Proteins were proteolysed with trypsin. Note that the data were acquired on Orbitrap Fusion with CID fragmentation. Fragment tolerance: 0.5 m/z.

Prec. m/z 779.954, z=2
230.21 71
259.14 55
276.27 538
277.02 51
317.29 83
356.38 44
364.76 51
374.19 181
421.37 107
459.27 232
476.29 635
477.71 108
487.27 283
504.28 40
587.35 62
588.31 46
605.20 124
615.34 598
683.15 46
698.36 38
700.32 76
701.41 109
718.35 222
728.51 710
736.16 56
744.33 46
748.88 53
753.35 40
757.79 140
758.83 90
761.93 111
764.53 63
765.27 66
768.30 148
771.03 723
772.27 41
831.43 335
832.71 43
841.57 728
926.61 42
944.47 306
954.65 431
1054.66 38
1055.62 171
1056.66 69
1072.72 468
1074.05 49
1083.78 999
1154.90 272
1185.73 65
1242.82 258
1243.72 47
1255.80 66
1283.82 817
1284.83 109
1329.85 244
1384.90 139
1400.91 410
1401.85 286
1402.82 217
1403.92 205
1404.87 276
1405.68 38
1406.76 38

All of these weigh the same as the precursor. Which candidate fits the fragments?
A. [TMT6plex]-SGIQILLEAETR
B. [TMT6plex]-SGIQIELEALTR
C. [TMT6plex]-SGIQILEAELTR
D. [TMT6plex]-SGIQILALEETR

Best fit: A
Matched b and y ions per candidate: 20 for A, 13 for B, 15 for C and 16 for D.

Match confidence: 99%
Labelled peaks: 276.27 y2, 476.29 y4, 605.20 y5, 718.35 y6, 831.43 y7, 944.47 y8, 1072.72 y9, 1185.73 y10, 1242.82 y11, 317.29 b1, 374.19 b2, 487.27 b3, 615.34 b4, 728.51 b5, 841.57 b6, 954.65 b7, 1083.78 b8, 1154.90 b9, 1283.82 b10, 1384.90 b11, 259.14 y2-NH3, 701.41 y6-NH3, 1054.66 y9-H2O, 356.38 b2-H2O, 1255.80 a10, 459.27 a3 or y4-NH3, 1055.62 y9-NH3 or a8, 771.03 prec-H2O 2+, 1243.72 y11 iso1, 1284.83 b10 iso1